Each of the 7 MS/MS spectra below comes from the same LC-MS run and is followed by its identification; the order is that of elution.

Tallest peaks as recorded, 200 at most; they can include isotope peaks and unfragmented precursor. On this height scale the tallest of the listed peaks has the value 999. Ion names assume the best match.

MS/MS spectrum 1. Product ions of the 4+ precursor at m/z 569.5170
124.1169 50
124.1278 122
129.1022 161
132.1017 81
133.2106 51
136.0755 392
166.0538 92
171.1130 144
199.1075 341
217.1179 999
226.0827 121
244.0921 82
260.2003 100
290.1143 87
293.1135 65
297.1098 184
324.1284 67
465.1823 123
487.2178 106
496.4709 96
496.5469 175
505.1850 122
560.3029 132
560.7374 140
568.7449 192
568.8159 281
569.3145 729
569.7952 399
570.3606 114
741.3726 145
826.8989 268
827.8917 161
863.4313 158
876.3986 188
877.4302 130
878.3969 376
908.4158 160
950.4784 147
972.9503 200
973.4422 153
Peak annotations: y2 217.12 | b2 199.11 | b7 863.43 | b8 950.48 | b12^2 741.37 | b14^2 826.90 | b15^2 908.42 | b16^2 972.95 | a2 171.11 | int. EN-18 226.08 | int. EN 244.09 | int. YE 293.11 | immonium Y 136.08
Top candidate: TPEERHLSKM(+15.99)QQNGYENPT
Certainty: probable, 90%
Chemical formula: C94H147N29O35S; Cleavages seen: 8 of 18; Order not shown by the fragments: T1-P2, E3-L7, K9-Q12, N13-G14, P18-T19

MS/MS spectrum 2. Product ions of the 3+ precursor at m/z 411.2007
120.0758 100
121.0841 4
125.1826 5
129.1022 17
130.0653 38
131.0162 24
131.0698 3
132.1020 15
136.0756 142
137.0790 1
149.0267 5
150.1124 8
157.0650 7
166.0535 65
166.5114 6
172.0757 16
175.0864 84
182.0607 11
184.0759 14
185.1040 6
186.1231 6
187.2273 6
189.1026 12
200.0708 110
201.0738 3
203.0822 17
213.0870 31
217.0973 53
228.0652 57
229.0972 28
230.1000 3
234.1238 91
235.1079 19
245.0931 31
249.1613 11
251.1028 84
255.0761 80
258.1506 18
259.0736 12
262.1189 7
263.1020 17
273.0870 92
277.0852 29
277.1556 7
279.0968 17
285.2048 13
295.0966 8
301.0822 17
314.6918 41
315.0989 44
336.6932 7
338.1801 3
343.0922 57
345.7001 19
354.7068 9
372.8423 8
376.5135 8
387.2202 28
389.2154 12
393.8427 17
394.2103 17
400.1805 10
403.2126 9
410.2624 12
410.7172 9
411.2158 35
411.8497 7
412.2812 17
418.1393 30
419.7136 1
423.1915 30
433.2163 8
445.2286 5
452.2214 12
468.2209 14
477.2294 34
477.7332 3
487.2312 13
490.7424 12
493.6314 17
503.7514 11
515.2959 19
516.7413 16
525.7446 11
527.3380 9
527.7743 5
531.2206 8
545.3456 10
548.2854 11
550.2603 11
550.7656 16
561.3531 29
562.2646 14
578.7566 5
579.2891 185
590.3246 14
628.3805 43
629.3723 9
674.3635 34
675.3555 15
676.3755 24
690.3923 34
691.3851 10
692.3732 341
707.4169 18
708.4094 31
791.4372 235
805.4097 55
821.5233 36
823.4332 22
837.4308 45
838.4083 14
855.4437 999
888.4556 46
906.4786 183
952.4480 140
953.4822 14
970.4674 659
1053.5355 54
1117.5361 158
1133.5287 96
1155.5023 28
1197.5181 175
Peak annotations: y1 166.05 | y2 295.10 | y3 423.19 | y4 579.29 | y5 692.37 | y6 855.44 | y7 970.47 | y8 1117.54 | b2 262.12 | y2-18 277.09 | y4-64 515.30 | y4-17 562.26 | y5-64 628.38 | y5-18 674.36 | y5-17 675.36 | y5-17^2 338.18 | y6-64 791.44 | y6-18 837.43 | y6-17 838.41 | y6-17^2 419.71 | y7-18 952.45 | y7-17^2 477.23 | y8-64 1053.54 | b2-17 245.09 | a2 234.12 | int. FD-28 235.11 | int. YL-28 249.16 | int. DY-28 251.10 | int. FD 263.10 | int. YL 277.16 | int. DY 279.10 | int. RK 285.20 | int. DYLR 548.29 | int. YLRK 561.35 | immonium Y 136.08 | immonium Y 13C 137.08 | y7-17^2 13C 477.73
Top candidate: NFDYLRKEM(+15.99)
Certainty: secure, 99%
Chemical formula: C54H82N14O17S; Cleavages seen: 8 of 8; Order not shown by the fragments: none

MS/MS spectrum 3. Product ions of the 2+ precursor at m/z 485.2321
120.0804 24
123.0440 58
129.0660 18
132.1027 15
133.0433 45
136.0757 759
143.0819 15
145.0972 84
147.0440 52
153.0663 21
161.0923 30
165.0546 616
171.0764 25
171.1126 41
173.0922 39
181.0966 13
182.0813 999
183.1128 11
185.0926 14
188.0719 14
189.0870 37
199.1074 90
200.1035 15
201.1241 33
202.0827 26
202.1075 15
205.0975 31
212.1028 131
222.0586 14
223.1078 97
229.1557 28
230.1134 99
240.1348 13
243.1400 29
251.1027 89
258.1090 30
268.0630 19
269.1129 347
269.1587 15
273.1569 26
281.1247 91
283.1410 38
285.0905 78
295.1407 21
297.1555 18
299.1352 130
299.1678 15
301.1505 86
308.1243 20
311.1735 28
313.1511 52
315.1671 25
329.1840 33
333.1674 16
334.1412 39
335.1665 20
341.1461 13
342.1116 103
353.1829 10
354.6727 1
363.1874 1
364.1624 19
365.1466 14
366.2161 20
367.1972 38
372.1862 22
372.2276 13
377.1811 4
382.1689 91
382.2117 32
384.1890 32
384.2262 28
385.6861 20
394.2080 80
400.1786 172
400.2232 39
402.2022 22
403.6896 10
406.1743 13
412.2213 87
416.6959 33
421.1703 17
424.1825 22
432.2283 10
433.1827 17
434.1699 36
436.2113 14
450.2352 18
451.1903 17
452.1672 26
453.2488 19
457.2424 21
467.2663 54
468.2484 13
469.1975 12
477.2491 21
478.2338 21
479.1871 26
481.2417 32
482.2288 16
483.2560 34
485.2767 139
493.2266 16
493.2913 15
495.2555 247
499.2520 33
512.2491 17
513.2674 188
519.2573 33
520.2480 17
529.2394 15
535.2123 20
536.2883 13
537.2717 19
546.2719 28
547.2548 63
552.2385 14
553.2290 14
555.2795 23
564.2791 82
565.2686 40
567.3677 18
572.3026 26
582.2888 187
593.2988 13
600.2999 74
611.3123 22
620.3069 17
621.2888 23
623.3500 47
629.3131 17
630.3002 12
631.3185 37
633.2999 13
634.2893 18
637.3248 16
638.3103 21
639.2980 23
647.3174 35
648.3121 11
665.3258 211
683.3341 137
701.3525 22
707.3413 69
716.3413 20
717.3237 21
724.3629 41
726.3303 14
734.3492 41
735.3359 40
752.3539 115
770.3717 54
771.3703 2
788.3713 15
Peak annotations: y1 182.08 | y2 269.11 | b2 199.11 | b3 313.15 | b4 400.18 | b5 513.27 | b6 600.30 | b7 701.35 | b8 788.37 | y2-18 251.10 | y6-18 639.30 | b2-18 181.10 | b3-18 295.14 | b4-18 382.17 | b5-18 495.26 | b6-18 582.29 | b7-18 683.33 | b8-18 770.37 | a2 171.11 | a4 372.19 | a6 572.30 | int. ST-28 161.09 | int. ST-18 171.08 | int. SL-18 183.11 | int. ST 189.09 | int. SL 201.12 | int. NS 202.08 | int. PN 212.10 | int. PNS-18 281.12 | int. NSL-18 297.16 | int. PNS 299.14 | int. NSL 315.17 | int. PNSL 412.22 | int. PNSLS 499.25 | immonium Y 136.08 | b8-18 13C 771.37
Top candidate: TPNSLSTSY
Certainty: secure, 98%
Chemical formula: C41H64N10O17; Cleavages seen: 7 of 8; Order not shown by the fragments: T1-P2

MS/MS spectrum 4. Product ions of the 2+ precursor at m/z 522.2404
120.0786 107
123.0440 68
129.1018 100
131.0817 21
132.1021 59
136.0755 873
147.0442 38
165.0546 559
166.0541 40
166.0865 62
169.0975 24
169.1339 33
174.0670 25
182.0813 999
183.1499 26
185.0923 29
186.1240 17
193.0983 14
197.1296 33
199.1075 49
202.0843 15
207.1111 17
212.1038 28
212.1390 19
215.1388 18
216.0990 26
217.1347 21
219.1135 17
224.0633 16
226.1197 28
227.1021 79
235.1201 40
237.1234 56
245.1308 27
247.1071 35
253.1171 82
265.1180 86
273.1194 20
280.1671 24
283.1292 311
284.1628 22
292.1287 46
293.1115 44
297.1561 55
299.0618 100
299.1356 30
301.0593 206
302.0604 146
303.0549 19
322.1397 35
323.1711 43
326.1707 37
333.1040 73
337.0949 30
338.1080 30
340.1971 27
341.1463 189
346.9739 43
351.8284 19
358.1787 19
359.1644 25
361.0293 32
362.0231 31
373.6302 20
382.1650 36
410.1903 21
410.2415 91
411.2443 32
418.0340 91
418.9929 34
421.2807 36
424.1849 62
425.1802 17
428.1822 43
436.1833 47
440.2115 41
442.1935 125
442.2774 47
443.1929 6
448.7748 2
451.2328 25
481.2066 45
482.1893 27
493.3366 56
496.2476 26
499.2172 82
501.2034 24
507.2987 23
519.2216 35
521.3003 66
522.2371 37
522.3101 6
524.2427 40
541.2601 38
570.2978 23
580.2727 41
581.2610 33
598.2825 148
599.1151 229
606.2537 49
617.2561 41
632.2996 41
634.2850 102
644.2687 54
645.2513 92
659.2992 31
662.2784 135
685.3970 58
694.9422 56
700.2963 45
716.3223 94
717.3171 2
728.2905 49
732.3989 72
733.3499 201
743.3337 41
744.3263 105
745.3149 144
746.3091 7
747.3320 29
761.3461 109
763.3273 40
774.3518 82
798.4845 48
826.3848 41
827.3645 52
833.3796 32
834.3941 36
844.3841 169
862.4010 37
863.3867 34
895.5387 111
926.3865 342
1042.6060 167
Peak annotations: y1 182.08 | y2 283.13 | b2 197.13 | b3 326.17 | b4 440.21 | b5 541.26 | b6 598.28 | b7 761.35 | b8 862.40 | y2-18 265.12 | y3-18 428.18 | y6-18 700.30 | y8-18 926.39 | b6-18 580.27 | b6-17 581.26 | b7-18 743.33 | b7-17 744.33 | b8-18 844.38 | a2 169.13 | a7 733.35 | a8 834.39 | precursor^2 522.24 | int. NTG 273.12 | int. TGY 322.14 | int. PEN 341.15 | int. NTGY 436.18 | int. PENT 442.19 | int. PENTG 499.22 | int. PENTGY 662.28 | immonium Y 136.08 | int. PENT 13C 443.19
Top candidate: VPENTGYTY
Certainty: secure, 99%
Chemical formula: C47H66N10O17; Cleavages seen: 7 of 8; Order not shown by the fragments: V1-P2

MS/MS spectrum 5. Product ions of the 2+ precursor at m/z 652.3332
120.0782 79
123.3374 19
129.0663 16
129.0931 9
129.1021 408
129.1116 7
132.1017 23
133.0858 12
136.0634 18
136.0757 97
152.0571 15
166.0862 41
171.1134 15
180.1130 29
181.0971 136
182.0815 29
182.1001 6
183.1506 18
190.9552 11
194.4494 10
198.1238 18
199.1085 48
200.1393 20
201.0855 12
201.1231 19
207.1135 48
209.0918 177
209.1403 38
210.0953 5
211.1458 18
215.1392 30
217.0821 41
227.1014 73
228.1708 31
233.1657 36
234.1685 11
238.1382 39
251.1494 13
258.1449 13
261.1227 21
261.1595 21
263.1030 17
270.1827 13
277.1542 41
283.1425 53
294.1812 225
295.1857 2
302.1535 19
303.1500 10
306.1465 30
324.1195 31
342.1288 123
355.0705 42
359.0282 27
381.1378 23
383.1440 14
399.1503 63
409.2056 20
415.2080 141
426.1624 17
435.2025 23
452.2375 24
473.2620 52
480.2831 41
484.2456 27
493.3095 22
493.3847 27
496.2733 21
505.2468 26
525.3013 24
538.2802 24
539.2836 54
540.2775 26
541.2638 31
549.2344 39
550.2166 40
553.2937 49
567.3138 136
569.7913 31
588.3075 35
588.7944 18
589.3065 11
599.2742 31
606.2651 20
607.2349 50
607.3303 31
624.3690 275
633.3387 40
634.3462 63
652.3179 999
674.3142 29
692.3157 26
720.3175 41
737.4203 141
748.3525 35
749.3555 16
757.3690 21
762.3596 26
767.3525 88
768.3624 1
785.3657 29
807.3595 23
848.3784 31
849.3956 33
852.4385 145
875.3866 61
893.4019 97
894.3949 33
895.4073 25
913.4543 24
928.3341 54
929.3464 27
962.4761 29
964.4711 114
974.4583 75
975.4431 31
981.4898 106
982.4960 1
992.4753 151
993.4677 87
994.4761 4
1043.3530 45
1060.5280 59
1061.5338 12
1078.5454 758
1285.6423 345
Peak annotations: y1 166.09 | y2 294.18 | y4 480.28 | y5 567.31 | y7 737.42 | y9 981.49 | y10 1078.55 | y11^2 588.31 | b11^2 569.79 | y2-17 277.15 | y9-17 964.47 | y10-18 1060.53 | b2-17 209.09 | b3-17 306.15 | b5-18 549.23 | b5-17 550.22 | b6-17 607.23 | b7-17 720.32 | b8-17 807.36 | b9-18 893.40 | b10-18 992.48 | a2 198.12 | int. GI 171.11 | int. PE-28 199.11 | int. IS 201.12 | int. PE 227.10 | int. VK 228.17 | int. GIS 258.14 | int. PED-18 324.12 | int. PED 342.13 | int. PEDG 399.15 | b2-17 13C 210.10 | y2 13C 295.19 | y9 13C 982.50 | y10-18 13C 1061.53
Top candidate: QPPEDGISSVKF
Certainty: secure, 99%
Chemical formula: C58H90N14O20; Cleavages seen: 8 of 11; Order not shown by the fragments: E4-D5, G6-I7, S9-V10

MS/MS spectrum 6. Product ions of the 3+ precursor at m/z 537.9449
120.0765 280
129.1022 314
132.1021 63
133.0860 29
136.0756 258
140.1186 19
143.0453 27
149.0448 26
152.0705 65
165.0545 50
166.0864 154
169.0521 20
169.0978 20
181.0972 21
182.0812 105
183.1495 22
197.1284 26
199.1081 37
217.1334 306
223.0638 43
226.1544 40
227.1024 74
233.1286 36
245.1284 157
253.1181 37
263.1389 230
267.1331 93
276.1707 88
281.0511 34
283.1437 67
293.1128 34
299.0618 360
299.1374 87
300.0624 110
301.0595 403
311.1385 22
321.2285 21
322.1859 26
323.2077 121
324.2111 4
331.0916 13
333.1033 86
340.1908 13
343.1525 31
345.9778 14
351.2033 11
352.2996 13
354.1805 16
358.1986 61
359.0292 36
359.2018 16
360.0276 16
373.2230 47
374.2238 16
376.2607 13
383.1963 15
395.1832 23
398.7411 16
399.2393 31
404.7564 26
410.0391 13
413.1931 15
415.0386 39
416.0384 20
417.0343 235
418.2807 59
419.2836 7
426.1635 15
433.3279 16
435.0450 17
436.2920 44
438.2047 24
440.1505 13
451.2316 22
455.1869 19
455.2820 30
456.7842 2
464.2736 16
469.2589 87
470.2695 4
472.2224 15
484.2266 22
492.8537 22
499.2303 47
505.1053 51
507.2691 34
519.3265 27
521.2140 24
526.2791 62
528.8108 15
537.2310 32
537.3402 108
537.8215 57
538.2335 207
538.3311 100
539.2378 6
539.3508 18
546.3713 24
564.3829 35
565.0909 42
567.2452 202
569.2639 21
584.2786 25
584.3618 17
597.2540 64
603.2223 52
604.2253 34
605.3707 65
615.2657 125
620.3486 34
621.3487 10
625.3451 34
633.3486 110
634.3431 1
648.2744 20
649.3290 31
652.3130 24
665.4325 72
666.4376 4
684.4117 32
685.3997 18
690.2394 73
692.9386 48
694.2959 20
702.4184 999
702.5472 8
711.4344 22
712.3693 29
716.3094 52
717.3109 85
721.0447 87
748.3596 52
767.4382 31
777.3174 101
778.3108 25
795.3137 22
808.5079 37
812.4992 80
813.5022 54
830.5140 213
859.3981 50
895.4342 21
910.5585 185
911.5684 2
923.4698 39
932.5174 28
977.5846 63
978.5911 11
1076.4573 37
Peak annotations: y1 166.09 | y2 322.19 | y3 469.26 | y4 584.28 | y5 712.37 | y6 859.40 | b3 413.19 | b4 526.28 | b5 625.35 | y4-17 567.25 | y7-64 923.47 | b3-18 395.18
Top candidate: HFQLVQM(+15.99)KDFRF
Certainty: probable, 90%
Chemical formula: C75H110N20O18S; Cleavages seen: 9 of 11; Order not shown by the fragments: H1-Q3

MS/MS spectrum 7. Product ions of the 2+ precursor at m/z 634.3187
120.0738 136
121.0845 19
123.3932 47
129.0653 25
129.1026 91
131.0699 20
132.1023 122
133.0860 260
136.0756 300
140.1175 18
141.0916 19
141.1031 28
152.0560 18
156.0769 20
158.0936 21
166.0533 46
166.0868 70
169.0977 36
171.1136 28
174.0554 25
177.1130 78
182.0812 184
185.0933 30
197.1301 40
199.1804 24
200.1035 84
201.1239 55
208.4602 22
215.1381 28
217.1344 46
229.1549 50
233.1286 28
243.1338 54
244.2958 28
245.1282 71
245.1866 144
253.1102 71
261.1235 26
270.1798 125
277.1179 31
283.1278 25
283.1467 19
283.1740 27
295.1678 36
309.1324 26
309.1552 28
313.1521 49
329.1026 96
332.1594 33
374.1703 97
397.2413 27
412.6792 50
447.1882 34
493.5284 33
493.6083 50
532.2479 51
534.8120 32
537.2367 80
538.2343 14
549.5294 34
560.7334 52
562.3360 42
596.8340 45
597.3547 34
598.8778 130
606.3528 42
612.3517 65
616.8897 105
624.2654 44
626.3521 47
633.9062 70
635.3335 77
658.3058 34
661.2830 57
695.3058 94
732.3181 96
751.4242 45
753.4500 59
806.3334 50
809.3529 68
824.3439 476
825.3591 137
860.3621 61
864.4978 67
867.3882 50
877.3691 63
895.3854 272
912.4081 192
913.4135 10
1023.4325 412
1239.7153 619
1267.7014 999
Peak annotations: y1 132.10 | y2 245.19 | b2 261.12 | b4 537.24 | b5 624.27 | b6 695.31 | b7 824.34 | b8 895.39 | b9 1023.43 | y6-18 626.35 | b7-18 806.33 | b8-18 877.37 | a2 233.13 | a8 867.39 | int. PFE 374.17 | int. PFESAE 661.28 | immonium Y 136.08
Top candidate: YPFESAEAQLL
Certainty: secure, 99%
Chemical formula: C59H86N12O19; Cleavages seen: 8 of 10; Order not shown by the fragments: Y1-P2, F3-E4

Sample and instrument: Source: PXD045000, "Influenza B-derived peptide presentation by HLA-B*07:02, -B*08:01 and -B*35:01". Organism of origin: Homo sapiens. Cryomilled cell lysis, HLA-I immunoaffinity purification with W6/32, acid elution, RP-HPLC fractionation pooled into 9 pools, iRT peptides spiked; DDA LC-MS/MS on Q Exactive Plus. Sample conditions: strain: C1R.B*35:01; material: B-lymphoblastoid cells; genotype: transfected with HLA-B*35:01; treatment: uninfected; extract: HLA class I peptides immunopurified with W6/32 antibody; fraction: pool 9. Peptides analyzed as is, no protease digest.